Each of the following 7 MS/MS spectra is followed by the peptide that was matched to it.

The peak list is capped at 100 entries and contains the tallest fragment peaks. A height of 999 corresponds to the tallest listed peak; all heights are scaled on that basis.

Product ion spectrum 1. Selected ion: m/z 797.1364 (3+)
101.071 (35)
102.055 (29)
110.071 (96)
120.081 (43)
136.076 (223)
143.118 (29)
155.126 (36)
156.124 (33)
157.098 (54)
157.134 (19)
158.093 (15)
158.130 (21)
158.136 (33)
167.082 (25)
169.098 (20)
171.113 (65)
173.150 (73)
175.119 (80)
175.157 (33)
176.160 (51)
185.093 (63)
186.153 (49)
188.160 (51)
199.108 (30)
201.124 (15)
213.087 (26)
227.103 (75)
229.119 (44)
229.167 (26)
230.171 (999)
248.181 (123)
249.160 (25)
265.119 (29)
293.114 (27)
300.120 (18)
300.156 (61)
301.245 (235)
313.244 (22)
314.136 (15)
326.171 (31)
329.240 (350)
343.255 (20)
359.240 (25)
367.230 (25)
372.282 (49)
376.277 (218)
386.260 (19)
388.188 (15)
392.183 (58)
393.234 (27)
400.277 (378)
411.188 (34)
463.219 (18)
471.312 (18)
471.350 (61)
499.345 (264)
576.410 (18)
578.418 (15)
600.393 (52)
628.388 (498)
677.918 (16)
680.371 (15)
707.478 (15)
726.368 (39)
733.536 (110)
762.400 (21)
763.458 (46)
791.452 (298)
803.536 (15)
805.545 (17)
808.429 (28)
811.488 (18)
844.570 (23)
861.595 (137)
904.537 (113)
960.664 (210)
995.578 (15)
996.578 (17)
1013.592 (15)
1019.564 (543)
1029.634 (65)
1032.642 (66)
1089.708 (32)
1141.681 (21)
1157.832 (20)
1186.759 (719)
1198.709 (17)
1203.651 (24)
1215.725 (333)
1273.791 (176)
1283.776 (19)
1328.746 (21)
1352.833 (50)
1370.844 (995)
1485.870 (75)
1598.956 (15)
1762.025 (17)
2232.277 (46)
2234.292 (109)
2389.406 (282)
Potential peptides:
  [TMT6plex]-VAVEYLDPSPEVQK[TMT6plex]K[TMT6plex], 99%
Mass error: +0.0 ppm
From protein: Mitotic checkpoint protein BUB3 (BUB3, O43684)
Interpreted peaks:
376.277  y1
733.536  y2
861.595  y3
960.664  y4
1089.708  y5
1186.759  y6
1273.791  y7
1370.844  y8
1485.870  y9
1598.956  y10
1762.025  y11
995.578  y13^2+
329.240  b1
400.277  b2
499.345  b3
628.388  b4
791.452  b5
904.537  b6
1019.564  b7
1203.651  b9
844.570  y3-NH3
1352.833  y8-H2O
301.245  a1
372.282  a2
471.350  a3
600.393  a4
763.458  a5
2389.406  p
143.118  int. AV-CO
157.098  int. PS-CO
167.082  int. PS-H2O
171.113  int. AV
185.093  int. PS
199.108  int. PE-CO
201.124  int. VE-CO
213.087  int. DP
227.103  int. PE
229.119  int. VE
265.119  int. EY-CO
293.114  int. EY
300.120  int. DPS
300.156  int. AVE
314.136  int. SPE
326.171  int. LDP
392.183  int. VEY
411.188  int. PSPE
463.219  int. AVEY
811.488  int. PEVQK[TMT6plex]
101.071  imm(Q)
102.055  imm(E)
136.076  imm(Y)
230.171  intact tag

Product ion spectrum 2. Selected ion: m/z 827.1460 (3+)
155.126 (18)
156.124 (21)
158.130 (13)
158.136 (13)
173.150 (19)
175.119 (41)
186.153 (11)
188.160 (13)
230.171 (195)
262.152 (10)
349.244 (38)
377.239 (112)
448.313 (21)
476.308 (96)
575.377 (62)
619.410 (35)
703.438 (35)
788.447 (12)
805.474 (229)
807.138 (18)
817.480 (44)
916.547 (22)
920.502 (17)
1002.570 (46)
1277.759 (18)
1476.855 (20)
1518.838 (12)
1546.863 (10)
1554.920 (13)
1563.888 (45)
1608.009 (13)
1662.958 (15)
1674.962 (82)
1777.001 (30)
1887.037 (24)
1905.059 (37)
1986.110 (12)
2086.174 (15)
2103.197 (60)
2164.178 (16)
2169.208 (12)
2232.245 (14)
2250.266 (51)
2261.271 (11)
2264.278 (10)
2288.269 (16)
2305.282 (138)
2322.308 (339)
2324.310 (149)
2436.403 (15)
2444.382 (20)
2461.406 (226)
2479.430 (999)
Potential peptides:
  [TMT6plex]-FVVQNVSAQK[TMT6plex]DGEK[TMT6plex]SR, 99%
Mass error: -0.1 ppm
From protein: Heat shock protein 105 kDa (HSPH1, Q92598)
Interpreted peaks:
175.119  y1
262.152  y2
619.410  y3
805.474  y5
920.502  y6
1277.759  y7
1476.855  y9
1563.888  y10
1662.958  y11
1777.001  y12
1905.059  y13
1002.570  y14^2+
2103.197  y15
377.239  b1
476.308  b2
575.377  b3
703.438  b4
817.480  b5
916.547  b6
1674.962  b11
788.447  y5-NH3
1546.863  y10-NH3
1887.037  y13-H2O
1986.110  y14-H2O
2086.174  y15-NH3
349.244  a1
448.313  a2
2479.430  p
230.171  intact tag

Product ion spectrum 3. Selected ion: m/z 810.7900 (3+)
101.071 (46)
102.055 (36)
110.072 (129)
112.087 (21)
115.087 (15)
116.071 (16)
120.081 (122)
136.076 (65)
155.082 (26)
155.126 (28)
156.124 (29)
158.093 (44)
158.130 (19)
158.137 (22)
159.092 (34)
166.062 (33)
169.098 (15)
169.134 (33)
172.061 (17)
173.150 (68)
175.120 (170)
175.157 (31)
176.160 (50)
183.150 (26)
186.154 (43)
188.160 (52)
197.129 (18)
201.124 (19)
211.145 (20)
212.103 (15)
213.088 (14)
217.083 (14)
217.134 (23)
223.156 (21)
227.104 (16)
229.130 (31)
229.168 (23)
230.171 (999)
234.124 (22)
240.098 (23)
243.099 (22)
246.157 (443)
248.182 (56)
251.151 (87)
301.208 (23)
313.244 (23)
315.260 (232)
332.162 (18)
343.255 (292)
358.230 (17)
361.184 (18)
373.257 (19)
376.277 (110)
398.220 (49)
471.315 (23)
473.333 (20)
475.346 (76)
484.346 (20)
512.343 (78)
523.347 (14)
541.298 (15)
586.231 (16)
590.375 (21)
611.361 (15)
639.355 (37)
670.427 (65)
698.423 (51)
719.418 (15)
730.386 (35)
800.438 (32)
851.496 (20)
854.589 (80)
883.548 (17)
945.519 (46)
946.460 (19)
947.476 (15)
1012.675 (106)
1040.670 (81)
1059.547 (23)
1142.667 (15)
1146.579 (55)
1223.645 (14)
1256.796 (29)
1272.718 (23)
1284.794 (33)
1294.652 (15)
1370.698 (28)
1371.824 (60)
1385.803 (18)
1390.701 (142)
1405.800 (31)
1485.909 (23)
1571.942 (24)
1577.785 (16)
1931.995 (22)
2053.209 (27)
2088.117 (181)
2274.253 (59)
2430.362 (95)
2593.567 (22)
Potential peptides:
  [TMT6plex]-LPGK[TMT6plex]WPFSLSEQQLDAR, 99%
Mass error: +0.4 ppm
From protein: Sorting nexin-27 (SNX27, Q96L92)
Interpreted peaks:
175.120  y1
246.157  y2
361.184  y3
730.386  y6
946.460  y8
1059.547  y9
1146.579  y10
1390.701  y12
2088.117  y16
343.255  b1
854.589  b4
1040.670  b5
1284.794  b7
1371.824  b8
1571.942  b10
158.093  y1-NH3
229.130  y2-NH3
315.260  a1
1012.675  a5
1256.796  a7
2430.362  p
332.162  int. PFS
512.343  int. PGK[TMT6plex]
698.423  int. PGK[TMT6plex]W
101.071  imm(Q)
102.055  imm(E)
112.087  imm(R-NH3)
120.081  imm(F)
159.092  imm(W)
230.171  intact tag

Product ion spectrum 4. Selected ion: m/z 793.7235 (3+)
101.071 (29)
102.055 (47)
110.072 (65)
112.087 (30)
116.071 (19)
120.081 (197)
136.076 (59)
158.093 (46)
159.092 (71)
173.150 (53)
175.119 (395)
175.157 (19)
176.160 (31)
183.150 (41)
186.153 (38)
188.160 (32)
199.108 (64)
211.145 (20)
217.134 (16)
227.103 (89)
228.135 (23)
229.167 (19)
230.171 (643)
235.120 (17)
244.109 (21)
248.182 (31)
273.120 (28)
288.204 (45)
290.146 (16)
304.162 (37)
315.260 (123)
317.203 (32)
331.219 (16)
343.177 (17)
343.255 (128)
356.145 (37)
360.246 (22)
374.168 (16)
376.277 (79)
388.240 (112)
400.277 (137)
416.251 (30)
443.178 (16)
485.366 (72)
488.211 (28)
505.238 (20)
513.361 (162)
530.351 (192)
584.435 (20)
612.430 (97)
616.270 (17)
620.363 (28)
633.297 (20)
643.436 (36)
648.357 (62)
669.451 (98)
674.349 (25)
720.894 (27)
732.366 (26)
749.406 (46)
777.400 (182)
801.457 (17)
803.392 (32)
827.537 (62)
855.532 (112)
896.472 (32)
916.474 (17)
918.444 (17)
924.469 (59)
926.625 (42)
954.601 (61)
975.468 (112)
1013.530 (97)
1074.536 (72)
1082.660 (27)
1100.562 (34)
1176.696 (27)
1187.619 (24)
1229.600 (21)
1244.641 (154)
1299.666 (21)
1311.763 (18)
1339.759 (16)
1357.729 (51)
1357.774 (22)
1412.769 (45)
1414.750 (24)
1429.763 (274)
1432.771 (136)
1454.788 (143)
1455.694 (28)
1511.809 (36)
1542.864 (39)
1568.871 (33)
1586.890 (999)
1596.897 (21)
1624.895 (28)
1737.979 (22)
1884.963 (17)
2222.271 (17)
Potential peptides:
  [TMT6plex]-SAPYEFPEESPIEQLEER, 99%
Mass error: +0.2 ppm
From protein: AMP deaminase 2 (AMPD2, Q01433)
Interpreted peaks:
175.119  y1
304.162  y2
674.349  y5
803.392  y6
916.474  y7
1013.530  y8
1100.562  y9
1229.600  y10
1455.694  y12
317.203  b1
388.240  b2
648.357  b4
777.400  b5
924.469  b6
158.093  y1-NH3
360.246  a2
620.363  a4
749.406  a5
896.472  a6
356.145  int. PEE
443.178  int. PEES
101.071  imm(Q)
102.055  imm(E)
112.087  imm(R-NH3)
120.081  imm(F)
136.076  imm(Y)
230.171  intact tag

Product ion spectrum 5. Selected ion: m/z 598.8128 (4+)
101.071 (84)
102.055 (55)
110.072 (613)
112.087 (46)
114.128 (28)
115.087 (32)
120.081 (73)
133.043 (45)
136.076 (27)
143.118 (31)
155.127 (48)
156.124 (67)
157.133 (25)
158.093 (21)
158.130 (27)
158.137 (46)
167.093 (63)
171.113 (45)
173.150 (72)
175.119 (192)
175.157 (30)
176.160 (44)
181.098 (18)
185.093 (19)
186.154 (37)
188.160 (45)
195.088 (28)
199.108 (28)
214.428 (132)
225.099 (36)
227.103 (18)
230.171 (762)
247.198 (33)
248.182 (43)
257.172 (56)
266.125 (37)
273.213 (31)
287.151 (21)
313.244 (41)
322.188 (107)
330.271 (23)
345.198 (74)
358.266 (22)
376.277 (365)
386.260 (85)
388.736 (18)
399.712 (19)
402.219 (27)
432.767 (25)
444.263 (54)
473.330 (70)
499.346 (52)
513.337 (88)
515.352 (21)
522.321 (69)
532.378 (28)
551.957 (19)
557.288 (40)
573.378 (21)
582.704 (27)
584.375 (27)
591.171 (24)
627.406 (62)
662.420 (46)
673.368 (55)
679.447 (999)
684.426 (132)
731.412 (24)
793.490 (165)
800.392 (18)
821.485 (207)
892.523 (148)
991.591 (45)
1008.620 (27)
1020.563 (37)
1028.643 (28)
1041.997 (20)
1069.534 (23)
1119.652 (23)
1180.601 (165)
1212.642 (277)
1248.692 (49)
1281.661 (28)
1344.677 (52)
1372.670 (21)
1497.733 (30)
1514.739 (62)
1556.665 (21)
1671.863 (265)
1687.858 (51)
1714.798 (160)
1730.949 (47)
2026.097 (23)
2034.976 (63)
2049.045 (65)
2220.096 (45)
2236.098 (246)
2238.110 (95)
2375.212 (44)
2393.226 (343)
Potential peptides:
  [TMT6plex]-DGHSK[TMT6plex]NDC[Carbamidomethyl]PEDFRK[TMT6plex], 99%
Mass error: +0.5 ppm
From protein: Terminal uridylyltransferase 4 (TUT4, Q5TAX3)
Interpreted peaks:
376.277  y1
532.378  y2
679.447  y3
1020.563  y6
1180.601  y7
345.198  b1
402.219  b2
1212.642  b7
1372.670  b8
358.266  y1-H2O
515.352  y2-NH3
662.420  y3-NH3
388.736  y4-H2O^2+
1344.677  a8
102.055  imm(E)
110.072  imm(H)
112.087  imm(R-NH3)
120.081  imm(F)
133.043  imm(C(cam))
230.171  intact tag

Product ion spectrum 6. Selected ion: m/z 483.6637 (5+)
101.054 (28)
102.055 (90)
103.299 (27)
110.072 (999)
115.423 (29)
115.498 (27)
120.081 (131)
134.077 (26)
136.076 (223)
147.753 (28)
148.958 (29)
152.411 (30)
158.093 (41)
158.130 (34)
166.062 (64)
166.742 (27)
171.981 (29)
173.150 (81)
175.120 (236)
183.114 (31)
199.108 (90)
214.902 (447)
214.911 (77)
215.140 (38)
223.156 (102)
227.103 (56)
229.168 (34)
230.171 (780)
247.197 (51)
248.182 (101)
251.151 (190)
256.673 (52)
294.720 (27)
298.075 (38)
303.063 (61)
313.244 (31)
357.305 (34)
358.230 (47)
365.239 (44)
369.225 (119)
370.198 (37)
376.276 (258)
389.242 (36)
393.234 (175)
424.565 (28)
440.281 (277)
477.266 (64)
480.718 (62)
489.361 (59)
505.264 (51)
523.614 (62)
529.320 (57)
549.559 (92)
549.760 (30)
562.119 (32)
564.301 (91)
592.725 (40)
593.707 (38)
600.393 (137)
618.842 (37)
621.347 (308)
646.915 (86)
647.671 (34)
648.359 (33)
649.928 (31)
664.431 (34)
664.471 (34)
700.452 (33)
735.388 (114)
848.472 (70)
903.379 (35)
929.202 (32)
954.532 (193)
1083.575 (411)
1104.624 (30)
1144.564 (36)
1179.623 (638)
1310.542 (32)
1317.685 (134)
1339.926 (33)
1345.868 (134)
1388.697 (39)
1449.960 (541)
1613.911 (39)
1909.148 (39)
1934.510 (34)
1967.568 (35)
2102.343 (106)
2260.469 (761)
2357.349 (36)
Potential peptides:
  [TMT6plex]-YLDNIHLHPEEEK[TMT6plex]YR, 99%
Mass error: +1.0 ppm
From protein: UBX domain-containing protein 6 (UBXN6, Q9BZV1)
Interpreted peaks:
175.120  y1
477.266  y5^2+
1179.623  y7
393.234  b1
621.347  b3
735.388  b4
848.472  b5
158.093  y1-NH3
365.239  a1
102.055  imm(E)
110.072  imm(H)
136.076  imm(Y)
230.171  intact tag

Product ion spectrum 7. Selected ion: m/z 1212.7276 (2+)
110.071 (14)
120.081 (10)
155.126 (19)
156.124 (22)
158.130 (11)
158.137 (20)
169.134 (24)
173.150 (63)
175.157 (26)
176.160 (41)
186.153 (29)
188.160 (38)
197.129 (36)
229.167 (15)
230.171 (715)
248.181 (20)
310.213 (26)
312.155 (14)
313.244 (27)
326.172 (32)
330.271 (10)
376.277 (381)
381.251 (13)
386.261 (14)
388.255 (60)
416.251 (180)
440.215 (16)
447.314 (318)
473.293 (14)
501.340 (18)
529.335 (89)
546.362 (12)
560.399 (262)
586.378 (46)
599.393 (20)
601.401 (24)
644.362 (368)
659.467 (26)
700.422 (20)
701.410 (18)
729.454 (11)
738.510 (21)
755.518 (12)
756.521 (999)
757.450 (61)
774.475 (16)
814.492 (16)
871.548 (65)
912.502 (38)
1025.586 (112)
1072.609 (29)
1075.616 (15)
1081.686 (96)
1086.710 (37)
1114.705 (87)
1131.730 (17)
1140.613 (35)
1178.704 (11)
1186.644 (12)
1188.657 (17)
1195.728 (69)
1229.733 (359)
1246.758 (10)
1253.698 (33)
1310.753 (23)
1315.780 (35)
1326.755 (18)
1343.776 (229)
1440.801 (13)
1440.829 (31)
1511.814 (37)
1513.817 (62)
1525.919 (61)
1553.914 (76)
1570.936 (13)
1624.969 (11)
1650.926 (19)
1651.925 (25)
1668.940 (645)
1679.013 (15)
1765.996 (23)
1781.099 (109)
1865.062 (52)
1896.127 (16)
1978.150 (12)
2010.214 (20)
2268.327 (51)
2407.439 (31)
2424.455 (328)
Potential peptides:
  [TMT6plex]-WLDLK[TMT6plex]DNPLDPVLAK[TMT6plex], 99%
Mass error: +0.4 ppm
From protein: Leucine-rich repeat-containing protein 59 (LRRC59, Q96AG4)
Interpreted peaks:
376.277  y1
447.314  y2
560.399  y3
659.467  y4
756.521  y5
871.548  y6
1081.686  y8
1195.728  y9
1310.753  y10
1781.099  y12
1896.127  y13
416.251  b1
529.335  b2
644.362  b3
757.450  b4
1114.705  b5
1229.733  b6
1343.776  b7
1440.829  b8
1553.914  b9
1668.940  b10
1765.996  b11
1865.062  b12
1978.150  b13
1178.704  y9-NH3
1326.755  b7-NH3
1650.926  b10-H2O
1651.925  b10-NH3
388.255  a1
501.340  a2
729.454  a4
1086.710  a5
1315.780  a7
1525.919  a9
2424.455  p
169.134  int. PV-CO
197.129  int. PV
310.213  int. PVL
312.155  int. DPV
326.172  int. PLD
381.251  int. PVLA
440.215  int. DNPL
473.293  int. K[TMT6plex]D
586.378  int. DLK[TMT6plex]
700.422  int. LK[TMT6plex]DN
701.410  int. DLK[TMT6plex]D
230.171  intact tag

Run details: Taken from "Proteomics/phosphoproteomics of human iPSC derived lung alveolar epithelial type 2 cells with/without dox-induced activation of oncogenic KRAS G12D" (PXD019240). Organism(s): Homo sapiens. Proteolysis was carried out with trypsin. Run on Q Exactive HF-X. Peaks come from MaxQuant's processed lists, in which most multiply charged fragments are given as 1+.